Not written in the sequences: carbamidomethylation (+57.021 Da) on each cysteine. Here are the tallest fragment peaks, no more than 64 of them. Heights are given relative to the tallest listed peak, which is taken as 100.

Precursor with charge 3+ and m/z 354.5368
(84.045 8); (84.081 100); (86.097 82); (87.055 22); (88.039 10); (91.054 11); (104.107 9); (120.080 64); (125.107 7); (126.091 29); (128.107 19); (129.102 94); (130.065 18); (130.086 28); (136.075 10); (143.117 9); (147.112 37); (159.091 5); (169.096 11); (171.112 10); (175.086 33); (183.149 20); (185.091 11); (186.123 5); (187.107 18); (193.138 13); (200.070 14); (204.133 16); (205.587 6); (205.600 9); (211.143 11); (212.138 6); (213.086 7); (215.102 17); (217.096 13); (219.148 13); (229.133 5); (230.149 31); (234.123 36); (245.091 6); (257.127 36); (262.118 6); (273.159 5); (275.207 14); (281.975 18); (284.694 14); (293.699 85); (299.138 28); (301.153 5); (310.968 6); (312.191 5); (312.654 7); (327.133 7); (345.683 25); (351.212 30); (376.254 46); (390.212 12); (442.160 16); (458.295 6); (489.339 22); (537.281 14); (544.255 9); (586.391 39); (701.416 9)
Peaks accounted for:
84.08,immonium K-NH3
86.10,immonium L/I
87.06,a1
88.04,immonium D
120.08,immonium F
129.10,y1-H2O
130.09,y1-NH3
147.11,y1
183.15,int. PI-CO
185.09,int. DP-CO
187.11,int. VD-CO
211.14,int. PI
212.14,int. TK-H2O
213.09,int. DP
215.10,int. VD
230.15,int. TK
234.12,a2
245.09,b2-NH3
262.12,b2
275.21,y2
284.69,y5-H2O++
293.70,y5++
312.19,int. PIT
351.21,y6++
376.25,y3
489.34,y4
586.39,y5
701.42,y6
Candidate: NFVDPITKK
Reliability: very high
Modifications: none | Chemical formula: C49H80N12O14 | Calculated mass: 1060.5917 Da | Bond coverage: 7 of 8 | Protein: Desmoplakin (Dsp, E9Q557) | Location: 2183-2191 | Taxon: Mus musculus | Observed mass: 1060.589 Da

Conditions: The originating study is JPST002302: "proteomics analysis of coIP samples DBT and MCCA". Organism: Mus musculus. Experimental condition: genotype: wild type; treatment: anti-MCCA antibody pull-down. Proteins were proteolysed with trypsin. Mass spectrometer: Q Exactive. Fragmentation method: HCD.